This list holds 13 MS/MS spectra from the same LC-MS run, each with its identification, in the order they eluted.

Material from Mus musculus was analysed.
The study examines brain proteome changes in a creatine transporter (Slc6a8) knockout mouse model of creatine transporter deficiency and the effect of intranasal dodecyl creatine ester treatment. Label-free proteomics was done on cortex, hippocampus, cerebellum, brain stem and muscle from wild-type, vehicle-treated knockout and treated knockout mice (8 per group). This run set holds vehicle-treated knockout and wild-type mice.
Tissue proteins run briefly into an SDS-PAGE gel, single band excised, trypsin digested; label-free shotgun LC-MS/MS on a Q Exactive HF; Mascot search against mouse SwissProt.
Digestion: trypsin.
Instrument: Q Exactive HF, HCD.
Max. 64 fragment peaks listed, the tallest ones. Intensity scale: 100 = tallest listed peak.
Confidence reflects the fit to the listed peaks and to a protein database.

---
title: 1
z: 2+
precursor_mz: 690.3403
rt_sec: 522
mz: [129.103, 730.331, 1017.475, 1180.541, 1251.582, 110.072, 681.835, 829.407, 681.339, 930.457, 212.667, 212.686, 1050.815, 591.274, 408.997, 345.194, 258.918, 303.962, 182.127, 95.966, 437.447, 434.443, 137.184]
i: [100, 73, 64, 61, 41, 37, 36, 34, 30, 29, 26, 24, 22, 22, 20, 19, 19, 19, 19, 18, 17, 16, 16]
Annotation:
y6: 730.331
y7 +V: 829.407
y8 +T: 930.457
y9 +S: 1017.475
y10 +Y: 1180.541
y11 +A: 1251.582
y1-H2O: 129.103
b2-H2O: 182.127
b3-H2O: 345.194
precursor-H2O++: 681.339
precursor-NH3++: 681.835
imm. H: 110.072
Putative IDs: {"KAYSTVATNC[+57.0215]HK": 0.99}
Matched intensity: 71%; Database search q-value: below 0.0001; Neutral mass: 1378.666 Da

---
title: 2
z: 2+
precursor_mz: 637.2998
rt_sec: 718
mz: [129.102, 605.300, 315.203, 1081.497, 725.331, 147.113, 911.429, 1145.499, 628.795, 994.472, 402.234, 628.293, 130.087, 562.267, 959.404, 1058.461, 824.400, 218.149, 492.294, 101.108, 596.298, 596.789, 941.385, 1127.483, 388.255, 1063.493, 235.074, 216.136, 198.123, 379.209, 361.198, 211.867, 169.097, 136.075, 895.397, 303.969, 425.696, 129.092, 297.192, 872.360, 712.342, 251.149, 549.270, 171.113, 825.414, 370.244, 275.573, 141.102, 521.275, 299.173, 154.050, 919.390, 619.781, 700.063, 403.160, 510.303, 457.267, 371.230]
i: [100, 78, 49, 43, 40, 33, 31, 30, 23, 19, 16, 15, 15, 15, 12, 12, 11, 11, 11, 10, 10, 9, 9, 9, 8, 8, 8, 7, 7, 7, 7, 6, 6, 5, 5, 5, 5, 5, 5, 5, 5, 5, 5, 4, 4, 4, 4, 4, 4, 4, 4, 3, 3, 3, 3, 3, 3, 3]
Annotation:
y1 +K: 147.113
y2 +A: 218.149
y3 +P: 315.203
y4 +S: 402.234
y5 +C[+57.0215]: 562.267
y6 +Y: 725.331
y7 +V: 824.400
y8 +S: 911.429
y9 +M[+15.9949]: 1058.461
y10 +S: 1145.499
b2 +KS: 216.136
b5 +M[+15.9949]SV: 549.270
b6 +Y: 712.342
b7 +C[+57.0215]: 872.360
b8 +S: 959.404
b10 +PA: 1127.483
y1-H2O: 129.102
y1-NH3: 130.087
y3-H2O: 297.192
y9-CH4SO: 994.472
y10-CH4SO: 1081.497
b2-H2O: 198.123
b3-CH4SO: 299.173
b8-CH4SO: 895.397
b8-H2O: 941.385
b10-CH4SO: 1063.493
a1: 101.108
a5: 521.275
precursor-CH4SO++: 605.300
precursor-H2O++: 628.293
precursor-NH3++: 628.795
int PA-CO: 141.102
int PA: 169.097
int SM[+15.9949]: 235.074
imm. Y: 136.075
Putative IDs: {"KSM[+15.9949]SVYC[+57.0215]SPAK": 0.99}
Matched intensity: 85%; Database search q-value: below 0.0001; Neutral mass: 1272.585 Da

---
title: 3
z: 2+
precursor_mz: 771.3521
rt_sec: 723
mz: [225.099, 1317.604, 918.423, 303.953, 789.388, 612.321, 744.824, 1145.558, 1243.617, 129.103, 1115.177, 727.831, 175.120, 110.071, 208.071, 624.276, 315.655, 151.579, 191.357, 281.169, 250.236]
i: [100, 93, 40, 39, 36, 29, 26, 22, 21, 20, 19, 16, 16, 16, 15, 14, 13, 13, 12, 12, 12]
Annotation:
y1 +R: 175.120
y7: 789.388
y8 +E: 918.423
y10 +NL: 1145.558
y12 +GD: 1317.604
y13++ +H: 727.831
b2 +SH: 225.099
b6: 624.276
imm. H: 110.071
Putative IDs: {"SHGDNLEGQQEATR": 0.90}
Matched intensity: 61%; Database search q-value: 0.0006; Neutral mass: 1540.690 Da

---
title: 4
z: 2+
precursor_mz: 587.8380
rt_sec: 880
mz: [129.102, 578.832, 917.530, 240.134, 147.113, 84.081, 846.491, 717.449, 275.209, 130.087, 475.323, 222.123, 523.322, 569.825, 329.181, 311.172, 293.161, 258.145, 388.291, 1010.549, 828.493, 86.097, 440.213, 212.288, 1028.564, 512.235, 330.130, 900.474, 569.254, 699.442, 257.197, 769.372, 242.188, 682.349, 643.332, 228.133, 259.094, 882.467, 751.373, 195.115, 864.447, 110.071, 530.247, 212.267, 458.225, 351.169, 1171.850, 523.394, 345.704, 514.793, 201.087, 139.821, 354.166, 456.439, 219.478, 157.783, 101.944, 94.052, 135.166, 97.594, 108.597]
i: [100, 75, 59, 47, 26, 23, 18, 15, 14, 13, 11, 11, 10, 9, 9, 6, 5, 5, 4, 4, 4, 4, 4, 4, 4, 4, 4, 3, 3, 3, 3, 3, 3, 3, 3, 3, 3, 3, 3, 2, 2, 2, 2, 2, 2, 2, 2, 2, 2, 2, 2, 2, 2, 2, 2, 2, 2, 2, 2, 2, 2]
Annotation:
y1 +K: 147.113
y2 +K: 275.209
y3 +L: 388.291
y4 +S: 475.323
y6 +EL: 717.449
y7 +E: 846.491
y8 +A: 917.530
y9++ +K: 523.322
b2 +EK: 258.145
b3 +A: 329.181
b4 +E: 458.225
b8: 900.474
b9 +K: 1028.564
b9++: 514.793
y1-H2O: 129.102
y1-NH3: 130.087
y2-H2O: 257.197
y6-H2O: 699.442
y7-H2O: 828.493
b2-H2O: 240.134
b3-H2O: 311.172
b4-H2O: 440.213
b5-H2O: 569.254
b6-H2O: 682.349
b7-H2O: 769.372
b8-H2O: 882.467
b9-H2O: 1010.549
precursor-H2O++: 578.832
int AE: 201.087
int LK: 242.188
int EE: 259.094
int AEE: 330.130
imm. K-NH3: 84.081
imm. L/I: 86.097
Putative IDs: {"EKAEELSLKK": 0.99}
Matched intensity: 86%; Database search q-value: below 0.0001; Neutral mass: 1173.661 Da

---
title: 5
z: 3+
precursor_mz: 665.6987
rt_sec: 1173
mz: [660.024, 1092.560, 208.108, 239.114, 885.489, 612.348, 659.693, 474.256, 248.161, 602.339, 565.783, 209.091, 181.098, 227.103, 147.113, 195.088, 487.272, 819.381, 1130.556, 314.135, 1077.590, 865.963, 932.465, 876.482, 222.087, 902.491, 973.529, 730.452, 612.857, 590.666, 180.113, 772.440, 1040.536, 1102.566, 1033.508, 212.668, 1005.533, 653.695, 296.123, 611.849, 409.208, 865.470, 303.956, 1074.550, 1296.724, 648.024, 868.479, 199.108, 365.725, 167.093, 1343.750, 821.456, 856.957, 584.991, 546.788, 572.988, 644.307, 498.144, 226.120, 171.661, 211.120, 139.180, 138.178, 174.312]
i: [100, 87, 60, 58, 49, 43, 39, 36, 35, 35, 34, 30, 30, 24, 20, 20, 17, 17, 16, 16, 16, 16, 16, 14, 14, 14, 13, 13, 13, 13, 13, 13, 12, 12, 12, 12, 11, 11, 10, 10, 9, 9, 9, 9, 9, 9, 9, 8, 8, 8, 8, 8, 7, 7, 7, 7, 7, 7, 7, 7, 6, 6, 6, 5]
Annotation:
y1 +K: 147.113
y2 +T: 248.161
y4 +PE: 474.256
y5 +K: 602.339
y6 +K: 730.452
y6++: 365.725
y8 +GD: 902.491
y9 +A: 973.529
y9++: 487.272
y10 +E: 1102.566
y12 +KL: 1343.750
y14++ +SL: 772.440
y16++ +PE: 885.489
b2 +QP: 226.120
b2-H2O: 208.108
b2-NH3: 209.091
b8-NH3: 876.482
b9-NH3: 1005.533
b16-H2O++: 865.470
b16-NH3++: 865.963
precursor-H2O+++: 659.693
precursor-NH3+++: 660.024
int PE-CO: 199.108
int PE: 227.103
int PES-H2O: 296.123
int PES: 314.135
Putative IDs: {"QPPESLKLEAGDKKPETK": 0.99}
Matched intensity: 51%; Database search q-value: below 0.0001; Neutral mass: 1994.074 Da

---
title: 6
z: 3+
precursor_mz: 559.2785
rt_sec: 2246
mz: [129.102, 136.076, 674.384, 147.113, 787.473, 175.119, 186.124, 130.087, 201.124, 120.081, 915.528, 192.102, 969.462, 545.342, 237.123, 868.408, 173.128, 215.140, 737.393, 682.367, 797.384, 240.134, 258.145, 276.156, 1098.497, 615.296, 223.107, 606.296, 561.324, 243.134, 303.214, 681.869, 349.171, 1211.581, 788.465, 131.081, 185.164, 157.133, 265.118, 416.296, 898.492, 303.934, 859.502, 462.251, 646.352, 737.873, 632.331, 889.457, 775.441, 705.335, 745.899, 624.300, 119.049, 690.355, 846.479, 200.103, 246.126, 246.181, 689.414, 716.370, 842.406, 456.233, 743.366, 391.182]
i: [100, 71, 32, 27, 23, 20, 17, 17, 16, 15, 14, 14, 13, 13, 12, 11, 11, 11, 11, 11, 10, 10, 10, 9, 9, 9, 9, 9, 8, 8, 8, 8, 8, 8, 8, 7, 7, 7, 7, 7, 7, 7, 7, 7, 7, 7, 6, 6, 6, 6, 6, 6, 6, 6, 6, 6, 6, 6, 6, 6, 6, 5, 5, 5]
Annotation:
y1 +K: 147.113
y6: 797.384
y7 +A: 868.408
y8 +T: 969.462
y9 +E: 1098.497
y10 +L: 1211.581
y10++: 606.296
b2 +YT: 265.118
y1-H2O: 129.102
y1-NH3: 130.087
a2: 237.123
imm. Y: 136.076
Putative IDs: {"YTTVLETADYDRTK": 0.99}
Matched intensity: 38%; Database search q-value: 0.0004; Neutral mass: 1674.814 Da
Looks chimeric with: GKQAFTQQIEELKR, charge 3, m/z 559.31; its peaks: y1 175.119, b2 186.124, y2 303.214, y3 416.296, y4 545.342, y5 674.384, y7 915.528

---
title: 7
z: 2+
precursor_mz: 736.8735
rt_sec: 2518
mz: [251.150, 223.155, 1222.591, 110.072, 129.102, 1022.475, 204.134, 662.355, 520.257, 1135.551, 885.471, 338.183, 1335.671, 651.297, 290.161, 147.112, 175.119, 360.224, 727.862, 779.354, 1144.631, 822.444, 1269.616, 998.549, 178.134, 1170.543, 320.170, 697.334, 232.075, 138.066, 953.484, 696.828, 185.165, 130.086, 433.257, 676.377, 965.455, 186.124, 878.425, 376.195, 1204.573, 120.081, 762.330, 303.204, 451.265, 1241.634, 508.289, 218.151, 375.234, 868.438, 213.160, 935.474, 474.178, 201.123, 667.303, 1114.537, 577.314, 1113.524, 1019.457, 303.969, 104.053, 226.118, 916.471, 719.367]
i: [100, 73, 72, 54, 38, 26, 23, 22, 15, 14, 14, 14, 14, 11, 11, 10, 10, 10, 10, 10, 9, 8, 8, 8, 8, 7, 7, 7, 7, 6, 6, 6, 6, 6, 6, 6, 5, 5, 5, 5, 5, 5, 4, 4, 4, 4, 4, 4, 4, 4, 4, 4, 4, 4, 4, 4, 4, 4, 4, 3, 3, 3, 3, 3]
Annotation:
y1 +K: 147.112
y2 +G: 204.134
y3 +V: 303.204
y4 +G: 360.224
y5 +C[+57.0215]: 520.257
y6 +M: 651.297
y7 +Q: 779.354
y8 +V: 878.425
y9 +S: 965.455
y10 +G: 1022.475
y11 +L: 1135.551
y12 +S: 1222.591
y13 +L: 1335.671
b2 +HL: 251.150
b3 +S: 338.183
b4 +L: 451.265
b5 +G: 508.289
b8 +SVQ: 822.444
b9 +M: 953.484
b10 +C[+57.0215]: 1113.524
b11 +G: 1170.543
b12 +V: 1269.616
y1-H2O: 129.102
y1-NH3: 130.086
y2-H2O: 186.124
y7-NH3: 762.330
y12-H2O: 1204.573
b3-H2O: 320.170
b4-H2O: 433.257
b6-H2O: 577.314
b7-H2O: 676.377
b9-H2O: 935.474
a2: 223.155
precursor-H2O++: 727.862
int LS: 201.123
imm. M: 104.053
imm. H: 110.072
b10 isotope: 1114.537
Putative IDs: {"HLSLGSVQMC[+57.0215]GVGK": 0.99}
Matched intensity: 78%; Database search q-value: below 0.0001; Neutral mass: 1471.732 Da

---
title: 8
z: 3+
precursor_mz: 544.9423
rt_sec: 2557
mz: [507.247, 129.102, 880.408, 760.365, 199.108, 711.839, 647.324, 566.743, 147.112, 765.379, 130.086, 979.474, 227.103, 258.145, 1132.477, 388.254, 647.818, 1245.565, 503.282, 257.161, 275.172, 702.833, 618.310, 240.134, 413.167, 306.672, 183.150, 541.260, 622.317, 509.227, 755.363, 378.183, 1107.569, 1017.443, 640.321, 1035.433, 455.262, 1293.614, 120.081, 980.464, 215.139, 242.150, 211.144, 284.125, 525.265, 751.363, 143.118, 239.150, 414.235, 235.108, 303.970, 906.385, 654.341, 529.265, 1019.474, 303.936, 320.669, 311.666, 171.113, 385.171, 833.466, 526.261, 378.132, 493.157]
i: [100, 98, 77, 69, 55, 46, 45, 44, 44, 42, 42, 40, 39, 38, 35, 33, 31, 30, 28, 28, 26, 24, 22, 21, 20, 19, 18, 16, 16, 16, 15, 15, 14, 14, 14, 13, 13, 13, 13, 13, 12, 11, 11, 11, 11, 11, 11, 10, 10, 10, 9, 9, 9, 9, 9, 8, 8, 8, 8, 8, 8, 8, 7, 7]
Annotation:
y1 +K: 147.112
y2 +Q: 275.172
y3 +I: 388.254
y4 +D: 503.282
y5 +D: 618.310
y6 +F: 765.379
y7 +D: 880.408
y8 +V: 979.474
y9 +K: 1107.569
y11 +GE: 1293.614
y11++: 647.324
y12++ +E: 711.839
y13++ +P: 760.365
y13+++: 507.247
b2 +IP: 211.144
b6: 654.341
b11: 1245.565
y1-H2O: 129.102
y1-NH3: 130.086
y2-H2O: 257.161
y2-NH3: 258.145
y12-H2O++: 702.833
y13-H2O++: 751.363
a2: 183.150
int PE-CO: 199.108
int PE: 227.103
int IQ: 242.150
int PEG: 284.125
int DFD: 378.132
int PEGE: 413.167
int GEKV: 414.235
int DFDD: 493.157
int PEGEK: 541.260
imm. F: 120.081
Putative IDs: {"IPEGEKVDFDDIQK": 0.99}
Matched intensity: 72%; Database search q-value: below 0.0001; Neutral mass: 1631.805 Da

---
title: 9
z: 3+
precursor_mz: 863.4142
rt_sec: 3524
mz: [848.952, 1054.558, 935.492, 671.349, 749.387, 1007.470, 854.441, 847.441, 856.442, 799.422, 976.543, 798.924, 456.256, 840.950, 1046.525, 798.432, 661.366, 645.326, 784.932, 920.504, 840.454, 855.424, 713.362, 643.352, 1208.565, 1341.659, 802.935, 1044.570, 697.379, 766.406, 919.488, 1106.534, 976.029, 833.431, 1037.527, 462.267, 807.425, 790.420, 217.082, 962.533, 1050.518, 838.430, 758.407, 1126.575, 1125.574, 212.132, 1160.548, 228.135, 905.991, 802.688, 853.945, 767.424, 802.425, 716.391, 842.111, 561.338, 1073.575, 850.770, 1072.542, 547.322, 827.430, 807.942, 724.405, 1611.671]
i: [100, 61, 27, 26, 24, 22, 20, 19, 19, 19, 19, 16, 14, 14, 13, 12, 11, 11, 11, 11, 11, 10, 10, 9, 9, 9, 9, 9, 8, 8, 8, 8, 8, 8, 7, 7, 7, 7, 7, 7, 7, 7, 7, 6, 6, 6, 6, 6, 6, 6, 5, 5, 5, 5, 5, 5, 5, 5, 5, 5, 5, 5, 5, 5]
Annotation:
y5: 547.322
y6 +N: 661.366
y7 +W: 847.441
y8 +C[+57.0215]: 1007.470
y9 +V: 1106.534
y13: 1611.671
y21++: 1208.565
y6-H2O: 643.352
Putative IDs: {"TAPSTAVIHVEDC[+57.0215]TVC[+57.0215]WNTATVR": 0.90}
Matched intensity: 12%; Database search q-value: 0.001; Neutral mass: 2587.221 Da

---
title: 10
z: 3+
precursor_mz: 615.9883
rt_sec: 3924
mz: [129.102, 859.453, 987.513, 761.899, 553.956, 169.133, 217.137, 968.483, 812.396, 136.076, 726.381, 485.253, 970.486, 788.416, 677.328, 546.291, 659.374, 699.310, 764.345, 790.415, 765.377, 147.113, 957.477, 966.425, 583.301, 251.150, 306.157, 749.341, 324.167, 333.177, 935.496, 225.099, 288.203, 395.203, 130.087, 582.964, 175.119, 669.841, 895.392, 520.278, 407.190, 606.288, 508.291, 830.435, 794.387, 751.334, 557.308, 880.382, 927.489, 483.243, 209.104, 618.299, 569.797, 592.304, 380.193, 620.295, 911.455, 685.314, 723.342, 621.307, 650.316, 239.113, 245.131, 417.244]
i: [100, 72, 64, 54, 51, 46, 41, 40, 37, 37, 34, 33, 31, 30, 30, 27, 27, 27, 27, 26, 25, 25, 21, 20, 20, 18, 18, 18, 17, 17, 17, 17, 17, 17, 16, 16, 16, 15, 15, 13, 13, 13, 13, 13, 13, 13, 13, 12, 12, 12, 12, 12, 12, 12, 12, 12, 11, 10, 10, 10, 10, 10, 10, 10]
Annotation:
y1 +R: 175.119
y2 +L: 288.203
y9++: 569.797
y11++ +AE: 669.841
y15+++: 592.304
Putative IDs: {"ALEPPAEDHRDEVVLR": 0.90}
Matched intensity: 5%; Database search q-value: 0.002; Neutral mass: 1844.943 Da

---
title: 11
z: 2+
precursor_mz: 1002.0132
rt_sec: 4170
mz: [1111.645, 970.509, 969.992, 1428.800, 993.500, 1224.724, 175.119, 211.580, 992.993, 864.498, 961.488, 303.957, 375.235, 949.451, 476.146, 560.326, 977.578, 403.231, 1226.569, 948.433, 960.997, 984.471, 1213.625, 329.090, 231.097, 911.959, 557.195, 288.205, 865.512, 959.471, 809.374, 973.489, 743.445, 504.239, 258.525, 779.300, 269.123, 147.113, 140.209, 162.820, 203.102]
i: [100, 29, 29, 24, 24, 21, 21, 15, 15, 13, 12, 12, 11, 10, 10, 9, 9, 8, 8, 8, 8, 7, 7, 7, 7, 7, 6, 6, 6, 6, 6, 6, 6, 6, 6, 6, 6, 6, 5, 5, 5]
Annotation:
y1 +R: 175.119
y2 +L: 288.205
y3 +S: 375.235
y10: 1111.645
y11 +I: 1224.724
y13 +GF: 1428.800
b4: 476.146
b7 +VGF: 779.300
b3-H2O: 329.090
b5-H2O: 557.195
precursor-H2O++: 992.993
precursor-NH3++: 993.500
Putative IDs: {"EGC[+57.0215]EVGFIPSPVKLDSLR": 0.90}
Matched intensity: 48%; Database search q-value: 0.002; Neutral mass: 2002.012 Da

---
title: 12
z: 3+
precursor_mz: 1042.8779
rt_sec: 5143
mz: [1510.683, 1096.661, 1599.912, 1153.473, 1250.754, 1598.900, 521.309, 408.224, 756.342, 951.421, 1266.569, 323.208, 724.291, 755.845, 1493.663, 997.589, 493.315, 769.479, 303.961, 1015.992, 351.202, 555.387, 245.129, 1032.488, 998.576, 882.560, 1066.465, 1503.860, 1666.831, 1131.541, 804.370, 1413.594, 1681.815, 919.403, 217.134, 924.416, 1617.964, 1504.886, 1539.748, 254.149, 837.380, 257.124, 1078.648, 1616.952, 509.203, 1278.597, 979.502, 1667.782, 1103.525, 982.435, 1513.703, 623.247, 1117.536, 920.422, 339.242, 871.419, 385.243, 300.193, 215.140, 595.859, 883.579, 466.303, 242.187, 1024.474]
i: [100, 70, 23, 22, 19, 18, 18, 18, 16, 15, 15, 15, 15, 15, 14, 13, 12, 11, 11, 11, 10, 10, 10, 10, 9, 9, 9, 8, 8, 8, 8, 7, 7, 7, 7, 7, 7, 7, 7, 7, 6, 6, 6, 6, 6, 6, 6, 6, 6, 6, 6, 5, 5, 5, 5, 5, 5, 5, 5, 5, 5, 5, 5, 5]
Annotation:
y4: 509.203
y5 +N: 623.247
y6 +T: 724.291
y7 +L: 837.380
y8 +N: 951.421
y9 +D: 1066.465
y10 +S: 1153.473
y11 +L: 1266.569
y13 +PF: 1510.683
y13++: 755.845
y19++: 1015.992
b5: 555.387
b7 +DV: 769.479
b7++: 385.243
b8 +L: 882.560
b9 +D: 997.589
b10 +V: 1096.661
b12 +PG: 1250.754
b15 +PVG: 1503.860
b16 +I: 1616.952
y13-NH3: 1493.663
b10-H2O: 1078.648
b16-NH3: 1599.912
int TI: 215.140
int PF-CO: 217.134
int PF: 245.129
int VPG: 254.149
int VPGP: 351.202
int PGPVG: 408.224
int PGPVGI: 521.309
y13++ isotope: 756.342
b16 isotope: 1617.964
Putative IDs: {"KTIIVDVLDVPGPVGIPFLSDNLTNDSC[+57.0215]K": 0.90}
Matched intensity: 69%; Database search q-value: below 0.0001; Neutral mass: 3125.612 Da

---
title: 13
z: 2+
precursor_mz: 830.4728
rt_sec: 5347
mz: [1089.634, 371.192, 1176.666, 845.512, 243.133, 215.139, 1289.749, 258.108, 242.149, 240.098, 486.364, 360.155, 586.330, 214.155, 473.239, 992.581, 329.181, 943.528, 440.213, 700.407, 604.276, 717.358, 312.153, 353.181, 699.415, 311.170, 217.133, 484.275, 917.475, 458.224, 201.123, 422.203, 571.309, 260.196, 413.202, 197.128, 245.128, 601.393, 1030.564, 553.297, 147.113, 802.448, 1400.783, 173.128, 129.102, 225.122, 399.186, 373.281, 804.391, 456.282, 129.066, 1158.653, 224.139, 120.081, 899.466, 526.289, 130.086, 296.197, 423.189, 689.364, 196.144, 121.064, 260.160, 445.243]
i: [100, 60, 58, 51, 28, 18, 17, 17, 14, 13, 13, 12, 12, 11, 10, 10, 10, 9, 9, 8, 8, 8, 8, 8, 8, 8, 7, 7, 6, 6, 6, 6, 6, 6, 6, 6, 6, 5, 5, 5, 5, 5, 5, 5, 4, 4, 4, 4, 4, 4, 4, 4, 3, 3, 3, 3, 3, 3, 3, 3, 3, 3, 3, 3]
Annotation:
y1 +K: 147.113
y2 +L: 260.196
y3 +L: 373.281
y4 +L: 486.364
y5 +D: 601.393
y7 +PF: 845.512
y8 +F: 992.581
y9 +P: 1089.634
y10 +S: 1176.666
y11 +L: 1289.749
b2 +IE: 243.133
b3 +Q: 371.192
b4 +L: 484.275
b5 +S: 571.309
y1-H2O: 129.102
y1-NH3: 130.086
y10-H2O: 1158.653
y12-NH3: 1400.783
y12-H2O++: 700.407
b2-H2O: 225.122
b3-H2O: 353.181
b5-H2O: 553.297
a2: 215.139
a4: 456.282
int LS-CO: 173.128
int LS: 201.123
int QL-CO: 214.155
int PF-CO: 217.133
int EQ-H2O: 240.098
int QL: 242.149
int PF: 245.128
int EQ: 258.108
int QLS-H2O: 311.170
int QLS: 329.181
int PFD: 360.155
int LSPF: 445.243
int EQLS: 458.224
int PFDL: 473.239
int PFPFD: 604.276
int PFPFDL: 717.358
imm. F: 120.081
Putative IDs: {"IEQLSPFPFDLLLK": 0.99}
Matched intensity: 83%; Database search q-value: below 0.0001; Neutral mass: 1658.931 Da